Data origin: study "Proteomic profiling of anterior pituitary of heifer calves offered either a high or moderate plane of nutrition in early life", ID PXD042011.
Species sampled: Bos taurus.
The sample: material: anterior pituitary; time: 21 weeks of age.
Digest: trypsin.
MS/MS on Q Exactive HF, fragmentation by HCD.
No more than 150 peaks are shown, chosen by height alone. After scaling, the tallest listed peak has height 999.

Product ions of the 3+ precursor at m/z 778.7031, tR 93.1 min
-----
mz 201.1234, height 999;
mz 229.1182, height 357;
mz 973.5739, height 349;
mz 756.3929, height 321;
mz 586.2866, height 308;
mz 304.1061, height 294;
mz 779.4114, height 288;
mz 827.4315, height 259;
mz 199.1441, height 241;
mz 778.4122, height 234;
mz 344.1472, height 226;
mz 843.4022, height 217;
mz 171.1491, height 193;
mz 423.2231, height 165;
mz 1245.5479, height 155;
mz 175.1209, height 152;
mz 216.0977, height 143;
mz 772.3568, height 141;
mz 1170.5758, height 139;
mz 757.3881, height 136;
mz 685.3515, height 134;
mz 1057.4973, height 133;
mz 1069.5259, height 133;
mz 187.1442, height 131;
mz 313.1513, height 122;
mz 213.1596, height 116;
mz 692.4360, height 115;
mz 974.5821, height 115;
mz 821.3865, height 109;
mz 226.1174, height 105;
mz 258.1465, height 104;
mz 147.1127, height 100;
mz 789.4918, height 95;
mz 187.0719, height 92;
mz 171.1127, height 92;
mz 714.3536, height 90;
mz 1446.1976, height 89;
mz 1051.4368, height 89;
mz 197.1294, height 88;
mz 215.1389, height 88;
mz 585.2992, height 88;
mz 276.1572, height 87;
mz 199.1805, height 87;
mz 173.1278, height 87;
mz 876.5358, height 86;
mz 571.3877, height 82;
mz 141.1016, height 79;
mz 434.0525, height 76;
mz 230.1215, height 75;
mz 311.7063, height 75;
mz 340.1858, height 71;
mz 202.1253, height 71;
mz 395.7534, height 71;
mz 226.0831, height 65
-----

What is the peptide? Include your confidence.
DLDPTNMTYITNQAAVYFEK (prob. 0.99)

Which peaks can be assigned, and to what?
a2 = 201.12 | b2 = 229.12 | y6 = 756.39 | y4 = 586.29 | y7 = 827.43 | b3 = 344.15 | y3 = 423.22 | int. TN = 216.10 | y10 = 1170.58 | y5 = 685.35 | y9 = 1069.53 | int. IT-CO = 187.14 | int. PTN = 313.15 | y2-H2O = 258.15 | y1 = 147.11 | int. AV = 171.11 | b9 = 1051.44 | int. IT-H2O = 197.13 | int. IT = 215.14 | y2 = 276.16 | b2 M+1 = 230.12 | a2 M+1 = 202.13